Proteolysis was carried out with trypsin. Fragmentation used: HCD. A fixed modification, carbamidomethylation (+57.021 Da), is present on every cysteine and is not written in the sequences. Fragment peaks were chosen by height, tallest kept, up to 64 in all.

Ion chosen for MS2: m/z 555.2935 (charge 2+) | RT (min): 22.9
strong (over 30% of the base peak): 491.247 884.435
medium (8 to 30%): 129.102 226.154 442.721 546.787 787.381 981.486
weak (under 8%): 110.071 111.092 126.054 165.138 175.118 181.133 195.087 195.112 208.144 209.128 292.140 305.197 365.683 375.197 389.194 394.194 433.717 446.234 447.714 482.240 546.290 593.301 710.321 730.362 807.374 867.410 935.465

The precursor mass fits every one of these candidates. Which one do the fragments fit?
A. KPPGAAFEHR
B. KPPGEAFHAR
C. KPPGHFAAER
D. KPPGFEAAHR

Chosen: C (KPPGHFAAER). Matched b and y fragment ions: 11 for A, 11 for B, 14 for C and 11 for D.

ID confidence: 99%
Identified fragments:
110.071  Imm-H
175.118  y1
195.087  int(GH)
195.112  int(PP)
208.144  b2-H2O
209.128  b2-NH3
226.154  b2
292.140  int(PGH)
305.197  b3-H2O
365.683  y6++
375.197  y3
389.194  int(PPGH)
394.194  y7++
433.717  y8-H2O++
442.721  y8++
446.234  y4
482.240  y9-H2O++
491.247  y9++
546.290  precursor-H2O++
546.787  precursor-H2O++ isotope
593.301  y5
730.362  y6
787.381  y7
867.410  y8-NH3
884.435  y8
935.465  b9
981.486  y9